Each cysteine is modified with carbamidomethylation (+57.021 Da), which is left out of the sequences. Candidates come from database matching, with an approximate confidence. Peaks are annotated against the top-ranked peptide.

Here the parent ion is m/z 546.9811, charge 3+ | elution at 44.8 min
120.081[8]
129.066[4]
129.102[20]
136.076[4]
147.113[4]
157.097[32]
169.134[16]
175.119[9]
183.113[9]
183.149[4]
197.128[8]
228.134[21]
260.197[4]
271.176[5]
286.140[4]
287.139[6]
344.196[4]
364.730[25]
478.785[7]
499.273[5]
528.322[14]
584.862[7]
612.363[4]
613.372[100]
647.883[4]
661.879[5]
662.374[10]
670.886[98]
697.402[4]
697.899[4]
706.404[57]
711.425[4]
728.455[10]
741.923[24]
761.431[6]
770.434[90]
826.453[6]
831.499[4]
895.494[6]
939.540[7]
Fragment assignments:
| m/z | ion |
|---|---|
| 175.119 | y1 |
| 728.455 | y6 |
| 364.730 | y6^2 |
| 478.785 | y8^2 |
| 528.322 | y9^2 |
| 584.862 | y10^2 |
| 613.372 | y11^2 |
| 670.886 | y12^2 |
| 706.404 | y13^2 |
| 741.923 | y14^2 |
| 770.434 | y15^2 |
| 157.097 | b2 |
| 228.134 | b3 |
| 499.273 | y4-NH3 |
| 612.363 | y5-NH3 |
| 711.425 | y6-NH3 |
| 826.453 | y7-NH3 |
| 939.540 | y8-NH3 |
| 661.879 | y12-H2O^2 |
| 662.374 | y12-NH3^2 |
| 697.402 | y13-H2O^2 |
| 761.431 | y15-H2O^2 |
| 129.102 | a2 |
| 129.066 | internal GA |
| 286.140 | internal DGL |
| 697.899 | y13-H2O^2 13C |
Assignment: VGAADGLVLDVLGQRR (0.99)
Mods: none | Formula: C70H123N23O22 | Backbone bonds with an ion: 10 of 15 | Residues whose order the peaks leave open: L9-D10, V11-R15

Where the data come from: Sample details: run type: standard. Peptides were fragmented with HCD. Sample: chemically synthesised peptides.